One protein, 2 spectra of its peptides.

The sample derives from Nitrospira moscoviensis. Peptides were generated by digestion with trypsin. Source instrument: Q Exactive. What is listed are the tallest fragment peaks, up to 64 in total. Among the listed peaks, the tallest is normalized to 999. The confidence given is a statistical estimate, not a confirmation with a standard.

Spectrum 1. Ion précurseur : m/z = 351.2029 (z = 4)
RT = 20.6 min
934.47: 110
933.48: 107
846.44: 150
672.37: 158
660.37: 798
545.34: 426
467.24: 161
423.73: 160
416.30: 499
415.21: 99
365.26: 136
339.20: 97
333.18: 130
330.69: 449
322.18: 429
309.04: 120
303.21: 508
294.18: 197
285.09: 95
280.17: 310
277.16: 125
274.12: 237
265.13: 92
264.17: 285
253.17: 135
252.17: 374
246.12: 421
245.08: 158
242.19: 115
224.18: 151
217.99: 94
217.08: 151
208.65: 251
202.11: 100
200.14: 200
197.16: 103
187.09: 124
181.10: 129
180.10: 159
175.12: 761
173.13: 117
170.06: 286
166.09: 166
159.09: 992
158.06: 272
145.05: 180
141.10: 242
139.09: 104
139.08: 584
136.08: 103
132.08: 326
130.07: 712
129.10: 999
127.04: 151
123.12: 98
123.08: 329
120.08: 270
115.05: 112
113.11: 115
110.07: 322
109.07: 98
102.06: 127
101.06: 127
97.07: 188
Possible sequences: {"NIKLSWDEIKR": "99%"}
Labelled peaks:
102.06 → Imm-E
159.09 → Imm-W
175.12 → y1
200.14 → a2
208.65 → y3^2+
264.17 → y4-H2O^2+
303.21 → y2
322.18 → y5-NH3^2+
330.69 → y5^2+
339.20 → b3-NH3
415.21 → y6-NH3^2+
416.30 → y3
423.73 → y6^2+
467.24 → y7^2+
545.34 → y4
660.37 → y5
846.44 → y6
933.48 → y7

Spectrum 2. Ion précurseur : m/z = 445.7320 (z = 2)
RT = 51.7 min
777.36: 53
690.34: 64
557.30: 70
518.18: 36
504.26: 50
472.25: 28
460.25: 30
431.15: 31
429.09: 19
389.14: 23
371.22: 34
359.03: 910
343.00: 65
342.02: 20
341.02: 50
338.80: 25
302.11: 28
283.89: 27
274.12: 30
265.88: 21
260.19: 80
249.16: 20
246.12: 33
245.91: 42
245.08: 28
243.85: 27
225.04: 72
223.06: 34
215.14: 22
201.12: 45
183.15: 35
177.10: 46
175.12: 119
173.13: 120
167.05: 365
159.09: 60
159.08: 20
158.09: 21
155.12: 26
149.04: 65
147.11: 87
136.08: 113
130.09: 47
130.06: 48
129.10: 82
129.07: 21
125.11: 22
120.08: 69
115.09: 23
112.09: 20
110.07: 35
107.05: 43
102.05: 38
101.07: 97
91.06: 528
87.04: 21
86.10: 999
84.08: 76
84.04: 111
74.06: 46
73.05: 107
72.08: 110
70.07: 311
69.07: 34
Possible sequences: {"LSWDEIK": "98%"}
Labelled peaks:
84.04 → Imm-E-H2O
84.08 → Imm-K-NH3
86.10 → Imm-L/I
102.05 → Imm-E
129.10 → y1-H2O
130.09 → y1-NH3
147.11 → y1
159.09 → Imm-W
173.13 → a2
201.12 → b2
260.19 → y2
371.22 → y3-H2O
389.14 → internal SWD
431.15 → internal WDE
504.26 → y4
518.18 → internal SWDE
690.34 → y5
777.36 → y6

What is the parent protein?
Putative Nitrite oxidoreductase, alpha subunit (NITMOv2_4538, A0A0K2GJY5).

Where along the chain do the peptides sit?
NIKLSWDEIKR (885-895), LSWDEIK (888-894).

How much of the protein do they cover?
11 of 1145 amino acid residues (1%).